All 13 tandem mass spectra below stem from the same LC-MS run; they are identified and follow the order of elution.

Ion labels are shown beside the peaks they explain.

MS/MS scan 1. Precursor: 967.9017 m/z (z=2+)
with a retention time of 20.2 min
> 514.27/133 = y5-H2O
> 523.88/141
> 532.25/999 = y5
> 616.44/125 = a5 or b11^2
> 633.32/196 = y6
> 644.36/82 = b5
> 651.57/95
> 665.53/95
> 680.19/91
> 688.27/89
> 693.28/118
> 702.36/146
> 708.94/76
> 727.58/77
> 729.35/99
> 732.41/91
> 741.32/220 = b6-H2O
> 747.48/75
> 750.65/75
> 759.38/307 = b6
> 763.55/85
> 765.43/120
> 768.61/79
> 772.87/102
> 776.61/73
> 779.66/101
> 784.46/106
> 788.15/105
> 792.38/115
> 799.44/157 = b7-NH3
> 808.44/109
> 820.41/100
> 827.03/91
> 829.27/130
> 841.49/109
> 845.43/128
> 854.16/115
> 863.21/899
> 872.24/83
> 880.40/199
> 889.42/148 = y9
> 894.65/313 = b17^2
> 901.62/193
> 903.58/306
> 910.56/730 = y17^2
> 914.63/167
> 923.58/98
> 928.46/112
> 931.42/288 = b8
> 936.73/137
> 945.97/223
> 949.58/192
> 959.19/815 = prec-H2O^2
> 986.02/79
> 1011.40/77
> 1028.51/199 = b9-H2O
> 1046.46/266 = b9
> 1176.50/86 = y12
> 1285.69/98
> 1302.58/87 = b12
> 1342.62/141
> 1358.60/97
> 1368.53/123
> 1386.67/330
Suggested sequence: DRRESDGDDANATPGTEE (99%)
Precursor error: +0.1 ppm

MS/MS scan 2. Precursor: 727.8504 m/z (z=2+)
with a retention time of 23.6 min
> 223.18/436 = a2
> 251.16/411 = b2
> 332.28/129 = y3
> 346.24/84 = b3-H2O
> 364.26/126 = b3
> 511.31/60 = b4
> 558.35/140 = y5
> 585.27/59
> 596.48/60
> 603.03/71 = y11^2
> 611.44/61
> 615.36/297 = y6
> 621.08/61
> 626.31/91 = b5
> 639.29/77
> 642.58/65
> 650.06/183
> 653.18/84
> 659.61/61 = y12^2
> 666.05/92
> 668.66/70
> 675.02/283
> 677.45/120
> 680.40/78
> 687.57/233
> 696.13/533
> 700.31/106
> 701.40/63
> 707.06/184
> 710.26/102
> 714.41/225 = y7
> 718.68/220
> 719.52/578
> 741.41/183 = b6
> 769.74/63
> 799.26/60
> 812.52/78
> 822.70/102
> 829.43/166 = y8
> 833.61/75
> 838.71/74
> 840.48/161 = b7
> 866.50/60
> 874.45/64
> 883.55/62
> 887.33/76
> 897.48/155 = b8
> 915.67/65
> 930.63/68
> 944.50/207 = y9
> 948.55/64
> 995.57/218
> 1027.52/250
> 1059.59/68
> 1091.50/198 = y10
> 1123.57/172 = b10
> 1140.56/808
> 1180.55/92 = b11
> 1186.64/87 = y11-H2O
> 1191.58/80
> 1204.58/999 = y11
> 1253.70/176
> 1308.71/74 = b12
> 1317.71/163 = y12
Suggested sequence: HIIM[+15.9949]DDVGPEGQK (99%)
Precursor error: -0.6 ppm

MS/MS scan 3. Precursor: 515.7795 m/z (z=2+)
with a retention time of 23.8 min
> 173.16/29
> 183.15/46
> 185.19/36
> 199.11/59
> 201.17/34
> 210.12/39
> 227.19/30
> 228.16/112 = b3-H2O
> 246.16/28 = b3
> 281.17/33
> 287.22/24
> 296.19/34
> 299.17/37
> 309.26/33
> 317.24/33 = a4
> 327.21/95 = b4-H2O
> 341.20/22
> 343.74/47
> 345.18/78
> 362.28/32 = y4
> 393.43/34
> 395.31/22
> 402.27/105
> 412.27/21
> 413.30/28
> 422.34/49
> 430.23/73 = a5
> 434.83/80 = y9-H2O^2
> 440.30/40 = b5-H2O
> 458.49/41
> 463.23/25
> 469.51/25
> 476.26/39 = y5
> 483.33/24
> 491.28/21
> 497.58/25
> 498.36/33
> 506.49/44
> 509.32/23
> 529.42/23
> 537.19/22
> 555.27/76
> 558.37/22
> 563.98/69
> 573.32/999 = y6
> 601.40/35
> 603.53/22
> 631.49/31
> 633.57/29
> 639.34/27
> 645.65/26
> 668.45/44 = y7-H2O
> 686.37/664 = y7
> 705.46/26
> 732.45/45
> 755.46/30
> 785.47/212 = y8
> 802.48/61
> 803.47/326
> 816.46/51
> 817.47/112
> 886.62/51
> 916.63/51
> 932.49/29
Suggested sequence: GSTVLPNGTGK (90%)
Precursor error: -1.0 ppm

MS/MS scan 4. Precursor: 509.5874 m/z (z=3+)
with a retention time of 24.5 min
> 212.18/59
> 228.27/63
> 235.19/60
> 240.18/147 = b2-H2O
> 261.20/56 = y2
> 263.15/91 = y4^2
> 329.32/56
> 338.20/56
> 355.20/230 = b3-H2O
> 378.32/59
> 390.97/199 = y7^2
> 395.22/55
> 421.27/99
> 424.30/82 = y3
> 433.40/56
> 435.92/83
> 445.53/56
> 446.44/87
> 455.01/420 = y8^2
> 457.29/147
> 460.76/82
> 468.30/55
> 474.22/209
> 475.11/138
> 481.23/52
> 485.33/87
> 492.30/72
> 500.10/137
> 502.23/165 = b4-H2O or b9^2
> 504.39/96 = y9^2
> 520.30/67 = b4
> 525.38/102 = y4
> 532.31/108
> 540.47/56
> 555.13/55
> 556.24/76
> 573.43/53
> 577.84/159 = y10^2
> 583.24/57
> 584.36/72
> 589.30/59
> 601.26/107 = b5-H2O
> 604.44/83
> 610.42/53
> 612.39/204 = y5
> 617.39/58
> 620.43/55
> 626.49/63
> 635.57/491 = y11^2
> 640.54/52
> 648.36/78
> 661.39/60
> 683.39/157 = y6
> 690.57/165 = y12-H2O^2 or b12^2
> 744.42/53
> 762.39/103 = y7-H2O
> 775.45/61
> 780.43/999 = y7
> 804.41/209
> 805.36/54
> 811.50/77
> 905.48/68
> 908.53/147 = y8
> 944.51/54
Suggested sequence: EQDFVKPASTYNK (99%)
Precursor error: -0.6 ppm

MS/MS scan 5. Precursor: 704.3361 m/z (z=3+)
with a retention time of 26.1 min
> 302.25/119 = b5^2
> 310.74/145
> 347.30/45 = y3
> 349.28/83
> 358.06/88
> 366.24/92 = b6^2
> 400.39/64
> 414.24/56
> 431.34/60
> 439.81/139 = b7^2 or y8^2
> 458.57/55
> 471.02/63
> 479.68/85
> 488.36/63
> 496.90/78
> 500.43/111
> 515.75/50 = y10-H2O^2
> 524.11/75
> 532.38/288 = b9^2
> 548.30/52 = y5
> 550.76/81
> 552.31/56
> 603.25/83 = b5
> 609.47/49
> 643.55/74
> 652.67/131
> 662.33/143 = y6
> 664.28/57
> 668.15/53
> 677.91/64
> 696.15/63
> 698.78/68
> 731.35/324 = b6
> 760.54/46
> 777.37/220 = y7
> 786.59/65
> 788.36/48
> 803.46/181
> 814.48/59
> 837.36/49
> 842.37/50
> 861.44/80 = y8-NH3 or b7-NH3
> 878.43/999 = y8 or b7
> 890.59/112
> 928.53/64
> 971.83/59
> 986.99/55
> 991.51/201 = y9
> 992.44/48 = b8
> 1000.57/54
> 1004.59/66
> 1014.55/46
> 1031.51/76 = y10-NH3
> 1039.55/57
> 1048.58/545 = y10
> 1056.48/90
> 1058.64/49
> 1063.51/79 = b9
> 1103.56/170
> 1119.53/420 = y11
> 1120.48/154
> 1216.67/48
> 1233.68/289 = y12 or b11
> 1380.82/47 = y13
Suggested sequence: RM[+15.9949]ANNQFNAGITDNNSLSK (99%)
Precursor error: +0.1 ppm

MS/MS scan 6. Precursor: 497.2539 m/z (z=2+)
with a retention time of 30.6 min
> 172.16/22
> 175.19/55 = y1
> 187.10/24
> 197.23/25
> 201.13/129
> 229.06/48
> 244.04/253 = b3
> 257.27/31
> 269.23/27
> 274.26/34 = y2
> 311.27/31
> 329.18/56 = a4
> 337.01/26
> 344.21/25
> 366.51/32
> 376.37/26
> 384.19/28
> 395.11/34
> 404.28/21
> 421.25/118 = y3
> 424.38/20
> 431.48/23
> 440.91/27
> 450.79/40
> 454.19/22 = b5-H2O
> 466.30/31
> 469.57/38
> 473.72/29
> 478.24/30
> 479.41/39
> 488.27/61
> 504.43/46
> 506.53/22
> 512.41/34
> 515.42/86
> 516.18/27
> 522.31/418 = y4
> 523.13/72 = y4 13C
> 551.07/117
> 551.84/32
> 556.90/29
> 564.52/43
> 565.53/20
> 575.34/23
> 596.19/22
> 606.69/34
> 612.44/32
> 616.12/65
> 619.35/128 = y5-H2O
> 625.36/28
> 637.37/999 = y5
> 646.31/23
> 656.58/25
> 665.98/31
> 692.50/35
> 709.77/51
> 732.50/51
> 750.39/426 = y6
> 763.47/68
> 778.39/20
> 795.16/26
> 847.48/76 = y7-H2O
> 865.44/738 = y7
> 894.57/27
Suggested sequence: GADLDTFVR (99%)
Precursor error: +0.5 ppm

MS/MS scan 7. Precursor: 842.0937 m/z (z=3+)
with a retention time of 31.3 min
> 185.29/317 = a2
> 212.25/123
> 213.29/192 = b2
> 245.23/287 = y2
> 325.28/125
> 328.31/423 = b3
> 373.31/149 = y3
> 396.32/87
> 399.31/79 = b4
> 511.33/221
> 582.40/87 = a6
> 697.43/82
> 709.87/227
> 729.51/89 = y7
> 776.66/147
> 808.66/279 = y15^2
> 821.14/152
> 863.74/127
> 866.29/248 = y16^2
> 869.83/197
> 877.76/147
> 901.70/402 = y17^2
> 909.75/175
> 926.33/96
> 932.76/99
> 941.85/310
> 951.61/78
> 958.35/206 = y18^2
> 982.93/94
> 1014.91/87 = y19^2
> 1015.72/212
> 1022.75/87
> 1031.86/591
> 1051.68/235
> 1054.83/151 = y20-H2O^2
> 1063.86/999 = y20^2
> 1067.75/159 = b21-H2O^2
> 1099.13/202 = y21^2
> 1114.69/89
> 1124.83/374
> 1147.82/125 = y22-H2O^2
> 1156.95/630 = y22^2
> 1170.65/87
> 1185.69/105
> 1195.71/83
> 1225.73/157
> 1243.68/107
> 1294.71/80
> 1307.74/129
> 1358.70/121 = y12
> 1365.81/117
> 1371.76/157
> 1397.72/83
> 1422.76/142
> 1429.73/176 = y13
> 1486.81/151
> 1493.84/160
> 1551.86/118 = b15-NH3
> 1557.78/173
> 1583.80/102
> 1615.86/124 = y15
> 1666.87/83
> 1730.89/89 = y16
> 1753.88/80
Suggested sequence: LVDAPNLADGEAVM[+15.9949]RVQGEGLKPE (99%)
Precursor error: -1.8 ppm

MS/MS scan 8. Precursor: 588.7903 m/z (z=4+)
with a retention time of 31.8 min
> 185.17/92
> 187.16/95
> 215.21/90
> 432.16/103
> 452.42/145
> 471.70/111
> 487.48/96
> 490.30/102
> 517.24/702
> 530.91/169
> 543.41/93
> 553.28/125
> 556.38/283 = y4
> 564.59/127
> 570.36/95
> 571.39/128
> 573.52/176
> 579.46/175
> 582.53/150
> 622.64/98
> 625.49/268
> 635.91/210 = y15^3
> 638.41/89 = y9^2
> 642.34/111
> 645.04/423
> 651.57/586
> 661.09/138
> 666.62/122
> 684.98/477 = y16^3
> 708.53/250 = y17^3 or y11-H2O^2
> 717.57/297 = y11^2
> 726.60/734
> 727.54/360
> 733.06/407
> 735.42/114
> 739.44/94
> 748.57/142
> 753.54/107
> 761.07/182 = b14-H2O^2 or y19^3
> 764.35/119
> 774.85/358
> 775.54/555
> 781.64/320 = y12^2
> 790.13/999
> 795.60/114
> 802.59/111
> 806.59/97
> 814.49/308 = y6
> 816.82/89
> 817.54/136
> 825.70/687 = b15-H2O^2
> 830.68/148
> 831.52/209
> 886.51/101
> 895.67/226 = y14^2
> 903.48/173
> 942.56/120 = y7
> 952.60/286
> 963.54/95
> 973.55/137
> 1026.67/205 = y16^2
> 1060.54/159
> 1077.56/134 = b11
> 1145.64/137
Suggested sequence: ATGAFDEVKTGFWKEEPHFR (99%)
Precursor error: -0.6 ppm

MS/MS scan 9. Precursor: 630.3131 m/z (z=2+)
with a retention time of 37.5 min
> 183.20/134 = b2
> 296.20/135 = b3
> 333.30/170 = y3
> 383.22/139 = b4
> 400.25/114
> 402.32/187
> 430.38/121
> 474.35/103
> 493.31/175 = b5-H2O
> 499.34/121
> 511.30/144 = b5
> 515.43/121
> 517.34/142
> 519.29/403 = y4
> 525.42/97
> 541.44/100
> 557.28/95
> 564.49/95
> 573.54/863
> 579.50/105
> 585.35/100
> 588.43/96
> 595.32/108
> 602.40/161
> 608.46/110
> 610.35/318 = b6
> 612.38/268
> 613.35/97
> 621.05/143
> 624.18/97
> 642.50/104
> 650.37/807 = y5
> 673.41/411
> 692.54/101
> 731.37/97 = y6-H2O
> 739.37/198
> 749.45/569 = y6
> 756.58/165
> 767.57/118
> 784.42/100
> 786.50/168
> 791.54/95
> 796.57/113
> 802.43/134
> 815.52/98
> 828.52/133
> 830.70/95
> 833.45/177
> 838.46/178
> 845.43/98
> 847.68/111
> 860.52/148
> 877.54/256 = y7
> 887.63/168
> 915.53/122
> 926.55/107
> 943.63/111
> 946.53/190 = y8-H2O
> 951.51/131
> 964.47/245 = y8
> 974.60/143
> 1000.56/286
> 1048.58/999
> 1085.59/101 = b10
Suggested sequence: [-17.0265]-QALSQVMWASR (99%)
Precursor error: -0.9 ppm

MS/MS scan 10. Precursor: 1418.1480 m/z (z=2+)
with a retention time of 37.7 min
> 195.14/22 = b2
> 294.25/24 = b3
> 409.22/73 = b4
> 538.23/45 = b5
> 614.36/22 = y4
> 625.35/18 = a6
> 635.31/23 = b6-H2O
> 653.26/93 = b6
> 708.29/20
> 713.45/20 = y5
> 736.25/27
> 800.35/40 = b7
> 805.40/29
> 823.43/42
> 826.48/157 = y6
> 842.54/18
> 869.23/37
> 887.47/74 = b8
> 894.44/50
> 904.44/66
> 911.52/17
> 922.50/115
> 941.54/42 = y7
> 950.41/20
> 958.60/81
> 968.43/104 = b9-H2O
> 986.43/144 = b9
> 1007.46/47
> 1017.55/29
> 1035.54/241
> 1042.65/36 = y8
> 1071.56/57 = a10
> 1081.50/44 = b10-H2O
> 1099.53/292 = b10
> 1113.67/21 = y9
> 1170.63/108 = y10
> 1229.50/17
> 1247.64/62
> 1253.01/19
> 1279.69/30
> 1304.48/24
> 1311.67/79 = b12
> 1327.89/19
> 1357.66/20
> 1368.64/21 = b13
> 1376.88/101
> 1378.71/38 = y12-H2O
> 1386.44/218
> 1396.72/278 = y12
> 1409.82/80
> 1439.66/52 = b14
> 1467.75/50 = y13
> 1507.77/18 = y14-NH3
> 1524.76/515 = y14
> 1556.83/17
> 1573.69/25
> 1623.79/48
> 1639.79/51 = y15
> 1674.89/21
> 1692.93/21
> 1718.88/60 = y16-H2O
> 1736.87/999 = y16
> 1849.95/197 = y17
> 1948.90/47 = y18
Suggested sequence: HGVDEDM[+15.9949]SVIPDGAPEGATDLVREFY (99%)
Precursor error: +3.9 ppm

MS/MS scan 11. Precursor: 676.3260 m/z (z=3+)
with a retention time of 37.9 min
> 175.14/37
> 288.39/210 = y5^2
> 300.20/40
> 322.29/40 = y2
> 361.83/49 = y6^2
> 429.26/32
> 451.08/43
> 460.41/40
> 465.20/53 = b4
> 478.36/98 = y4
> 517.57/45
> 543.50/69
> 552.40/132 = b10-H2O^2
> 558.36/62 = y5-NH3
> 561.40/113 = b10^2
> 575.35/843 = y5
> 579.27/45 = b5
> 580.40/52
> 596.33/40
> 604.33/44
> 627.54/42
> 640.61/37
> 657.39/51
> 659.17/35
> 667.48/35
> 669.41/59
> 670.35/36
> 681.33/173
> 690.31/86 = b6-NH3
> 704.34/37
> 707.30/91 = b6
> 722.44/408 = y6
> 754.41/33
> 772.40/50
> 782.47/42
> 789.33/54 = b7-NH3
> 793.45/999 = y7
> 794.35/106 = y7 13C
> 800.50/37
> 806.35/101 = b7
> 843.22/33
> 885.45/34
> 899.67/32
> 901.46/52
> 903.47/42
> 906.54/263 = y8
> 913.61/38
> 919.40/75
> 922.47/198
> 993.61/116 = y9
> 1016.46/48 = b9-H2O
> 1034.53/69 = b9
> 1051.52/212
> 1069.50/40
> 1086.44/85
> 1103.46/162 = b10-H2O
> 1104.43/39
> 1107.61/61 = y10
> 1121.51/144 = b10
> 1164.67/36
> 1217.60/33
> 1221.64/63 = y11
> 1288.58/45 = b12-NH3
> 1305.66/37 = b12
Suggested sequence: SDFDNQVNNSLAFPGVFR (99%)
Precursor error: +0.8 ppm

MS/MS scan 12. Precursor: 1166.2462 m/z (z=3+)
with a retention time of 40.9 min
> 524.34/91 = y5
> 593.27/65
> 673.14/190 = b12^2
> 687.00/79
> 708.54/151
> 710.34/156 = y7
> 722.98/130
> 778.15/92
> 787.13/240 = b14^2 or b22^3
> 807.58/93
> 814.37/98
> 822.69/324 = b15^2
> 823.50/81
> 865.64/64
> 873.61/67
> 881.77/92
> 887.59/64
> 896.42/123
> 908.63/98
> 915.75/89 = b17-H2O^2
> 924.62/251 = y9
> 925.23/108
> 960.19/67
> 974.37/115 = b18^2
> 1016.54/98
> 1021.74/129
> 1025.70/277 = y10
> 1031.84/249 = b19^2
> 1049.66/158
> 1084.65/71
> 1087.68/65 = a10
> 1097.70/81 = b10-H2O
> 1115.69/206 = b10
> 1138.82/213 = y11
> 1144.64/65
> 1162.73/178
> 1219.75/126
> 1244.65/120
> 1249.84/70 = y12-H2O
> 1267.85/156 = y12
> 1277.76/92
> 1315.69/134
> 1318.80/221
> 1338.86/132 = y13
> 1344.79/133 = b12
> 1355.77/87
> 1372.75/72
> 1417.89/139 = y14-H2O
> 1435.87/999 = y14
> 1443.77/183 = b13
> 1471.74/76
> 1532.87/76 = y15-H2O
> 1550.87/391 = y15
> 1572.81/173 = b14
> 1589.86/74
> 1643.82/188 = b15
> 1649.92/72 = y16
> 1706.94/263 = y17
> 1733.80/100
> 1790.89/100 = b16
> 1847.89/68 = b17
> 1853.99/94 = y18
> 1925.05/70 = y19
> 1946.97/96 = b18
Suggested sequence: SLKFDNTTAHNDVEAFGVDPAELTTLGEHLGVV (99%)
Precursor error: +0.3 ppm

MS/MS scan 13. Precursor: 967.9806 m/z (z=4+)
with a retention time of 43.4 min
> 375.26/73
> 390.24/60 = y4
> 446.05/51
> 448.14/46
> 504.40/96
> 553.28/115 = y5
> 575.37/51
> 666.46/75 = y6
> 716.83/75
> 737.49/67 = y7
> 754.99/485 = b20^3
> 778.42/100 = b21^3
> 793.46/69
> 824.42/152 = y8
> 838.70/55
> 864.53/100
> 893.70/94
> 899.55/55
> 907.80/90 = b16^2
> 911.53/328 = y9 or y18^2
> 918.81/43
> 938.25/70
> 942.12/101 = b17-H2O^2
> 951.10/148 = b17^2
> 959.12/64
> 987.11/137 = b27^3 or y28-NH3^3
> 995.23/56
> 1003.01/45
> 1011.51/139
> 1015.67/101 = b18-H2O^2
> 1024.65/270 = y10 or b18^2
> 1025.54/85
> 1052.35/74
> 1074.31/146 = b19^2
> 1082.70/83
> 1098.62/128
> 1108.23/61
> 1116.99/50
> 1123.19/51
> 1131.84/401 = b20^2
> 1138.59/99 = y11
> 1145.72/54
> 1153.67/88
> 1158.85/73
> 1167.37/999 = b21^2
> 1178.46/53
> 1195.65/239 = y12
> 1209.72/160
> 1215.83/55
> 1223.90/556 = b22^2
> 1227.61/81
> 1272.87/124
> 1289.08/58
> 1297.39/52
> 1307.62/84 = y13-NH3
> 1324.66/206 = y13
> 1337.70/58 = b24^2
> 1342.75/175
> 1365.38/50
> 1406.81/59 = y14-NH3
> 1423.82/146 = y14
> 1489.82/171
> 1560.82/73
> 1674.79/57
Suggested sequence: VMIDKVHAAAEDRTFESFVDAIVEGNLSSAIYGDAK (90%)
Precursor error: -1.5 ppm

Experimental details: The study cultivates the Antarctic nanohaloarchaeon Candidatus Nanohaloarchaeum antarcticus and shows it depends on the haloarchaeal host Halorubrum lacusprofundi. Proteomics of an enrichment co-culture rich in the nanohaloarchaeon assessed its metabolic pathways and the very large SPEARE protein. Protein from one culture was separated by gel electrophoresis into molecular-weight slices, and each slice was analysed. The sample: run type: fraction series; organism: Candidatus Nanohaloarchaeum antarcticus with Halorubrum lacusprofundi (enrichment co-culture); material: cells (whole cell protein extract); extract: SDS-PAGE gel slice, in-gel trypsin digest; fraction: gel slice below 52 kDa. The peptides result from digestion with trypsin. These spectra were measured on Orbitrap Fusion Lumos. Fragment tolerance: 0.5 m/z.